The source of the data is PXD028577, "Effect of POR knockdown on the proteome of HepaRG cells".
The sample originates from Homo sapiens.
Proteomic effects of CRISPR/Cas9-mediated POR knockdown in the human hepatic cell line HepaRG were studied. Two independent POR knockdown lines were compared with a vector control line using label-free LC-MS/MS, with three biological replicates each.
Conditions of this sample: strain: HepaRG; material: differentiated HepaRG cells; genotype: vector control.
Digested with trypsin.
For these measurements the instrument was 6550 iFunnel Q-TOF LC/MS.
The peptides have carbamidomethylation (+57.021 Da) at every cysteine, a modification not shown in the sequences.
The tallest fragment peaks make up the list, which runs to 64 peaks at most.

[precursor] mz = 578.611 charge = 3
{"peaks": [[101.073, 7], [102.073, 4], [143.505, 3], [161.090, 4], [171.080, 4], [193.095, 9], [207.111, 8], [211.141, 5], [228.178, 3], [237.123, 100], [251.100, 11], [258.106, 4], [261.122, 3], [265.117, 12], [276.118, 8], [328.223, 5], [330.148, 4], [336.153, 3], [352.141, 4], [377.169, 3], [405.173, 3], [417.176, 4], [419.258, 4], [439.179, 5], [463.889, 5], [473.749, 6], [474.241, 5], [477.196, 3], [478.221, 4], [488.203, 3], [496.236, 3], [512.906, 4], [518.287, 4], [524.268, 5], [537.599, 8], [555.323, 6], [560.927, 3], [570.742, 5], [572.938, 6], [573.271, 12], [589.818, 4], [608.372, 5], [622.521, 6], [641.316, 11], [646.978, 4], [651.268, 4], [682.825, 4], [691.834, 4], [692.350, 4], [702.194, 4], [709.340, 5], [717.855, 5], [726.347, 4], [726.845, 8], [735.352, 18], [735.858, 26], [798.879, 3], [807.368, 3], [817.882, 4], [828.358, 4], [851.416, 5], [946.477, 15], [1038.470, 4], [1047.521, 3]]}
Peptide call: TYSTSFTPMYHAVTK (90%)
Chemical formula: C79H116N18O24S | Calculated monoisotopic mass: 1732.8131 Da | Backbone bonds with an ion: 6 of 14 | Organism: Homo sapiens | Precursor neutral mass: 1732.811 Da
Fragment assignments: a2 = 237.123; int YS = 251.100; int STS-H2O = 258.106; b2 = 265.117; int STS = 276.118; int TPM = 330.148; int TSF = 336.153; int YSTS = 439.179; y8++ = 473.749; y9++ = 524.268; y5 = 555.323; p-NH3+++ = 572.938; p-NH3+++ isotope = 573.271; y11++ = 641.316; y12-H2O++ = 682.825; y12++ = 691.834; y13-H2O++ = 726.347; y13-NH3++ = 726.845; y13++ = 735.352; y13++ isotope = 735.858; y8 = 946.477; y9 = 1047.521